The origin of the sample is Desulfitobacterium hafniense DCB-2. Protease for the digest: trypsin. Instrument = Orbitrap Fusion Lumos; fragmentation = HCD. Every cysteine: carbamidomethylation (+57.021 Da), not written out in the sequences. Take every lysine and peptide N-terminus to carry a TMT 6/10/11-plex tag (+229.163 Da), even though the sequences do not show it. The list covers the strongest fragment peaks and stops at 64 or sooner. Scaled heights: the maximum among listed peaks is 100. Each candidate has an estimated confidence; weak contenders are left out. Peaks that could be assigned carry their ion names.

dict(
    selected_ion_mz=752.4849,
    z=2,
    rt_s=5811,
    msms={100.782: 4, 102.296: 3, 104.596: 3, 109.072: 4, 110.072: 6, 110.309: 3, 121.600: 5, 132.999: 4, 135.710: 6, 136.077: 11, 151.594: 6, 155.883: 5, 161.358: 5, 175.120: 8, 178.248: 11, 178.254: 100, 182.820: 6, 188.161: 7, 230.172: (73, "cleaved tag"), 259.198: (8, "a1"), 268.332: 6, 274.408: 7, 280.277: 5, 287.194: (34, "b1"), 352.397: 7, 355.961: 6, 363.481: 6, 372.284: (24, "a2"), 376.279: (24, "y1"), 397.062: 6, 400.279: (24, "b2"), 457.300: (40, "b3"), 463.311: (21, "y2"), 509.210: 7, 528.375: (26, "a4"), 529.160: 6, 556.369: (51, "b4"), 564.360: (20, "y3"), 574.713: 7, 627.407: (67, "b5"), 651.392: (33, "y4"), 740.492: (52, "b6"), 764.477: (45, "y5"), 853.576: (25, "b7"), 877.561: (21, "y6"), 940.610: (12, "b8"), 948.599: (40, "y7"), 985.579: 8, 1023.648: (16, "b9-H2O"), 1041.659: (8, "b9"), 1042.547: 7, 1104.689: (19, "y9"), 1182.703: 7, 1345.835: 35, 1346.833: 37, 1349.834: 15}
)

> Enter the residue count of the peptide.
It contains 11 residues.

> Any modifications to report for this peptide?
No.

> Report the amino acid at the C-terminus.
That is lysine (K).

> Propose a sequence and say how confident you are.
- GLGVAILSTSK (high)

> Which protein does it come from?
Small ribosomal subunit protein uS8 (rpsH, B8G1Y0), residues 100 to 110.

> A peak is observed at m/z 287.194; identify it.
For m/z 287.194, the assignment is b1: the first residue (G), charge 1+.

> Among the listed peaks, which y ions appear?
y1, y2, y3, y4, y5, y6, y7 and y9.